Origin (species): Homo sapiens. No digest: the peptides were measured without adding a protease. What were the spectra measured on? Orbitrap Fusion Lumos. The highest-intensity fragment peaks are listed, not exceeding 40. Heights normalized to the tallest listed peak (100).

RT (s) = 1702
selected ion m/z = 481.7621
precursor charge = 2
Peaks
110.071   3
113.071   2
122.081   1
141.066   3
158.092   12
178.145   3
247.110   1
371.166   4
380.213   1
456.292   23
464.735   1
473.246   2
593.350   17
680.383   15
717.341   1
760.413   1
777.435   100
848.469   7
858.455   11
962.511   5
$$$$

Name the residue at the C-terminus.
Leucine or isoleucine, symbol L/I.

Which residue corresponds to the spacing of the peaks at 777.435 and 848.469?
The gap equals 71.034 and corresponds to alanine (A), which has a residue mass of 71.037.

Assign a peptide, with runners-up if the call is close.
1. NAPSHPRAL [0.99]

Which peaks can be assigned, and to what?
ion	m/z
imm H	110.07
a_2	158.09
y_7-H2O²⁺	380.21
y_4	456.29
precursor-NH3²⁺	473.25
y_5	593.35
y_6	680.38
y_7-NH3	760.41
y_7	777.44
y_8	848.47
precursor	962.51

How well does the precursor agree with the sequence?
The calculated value is m/z 481.7620, and the resulting error is +0.3 ppm.

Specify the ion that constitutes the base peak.
The m/z 777.435 peak is y_7, meaning the last 7 residues (PSHPRAL), charge 1+.

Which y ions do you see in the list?
y4, y5, y6, y7 and y8.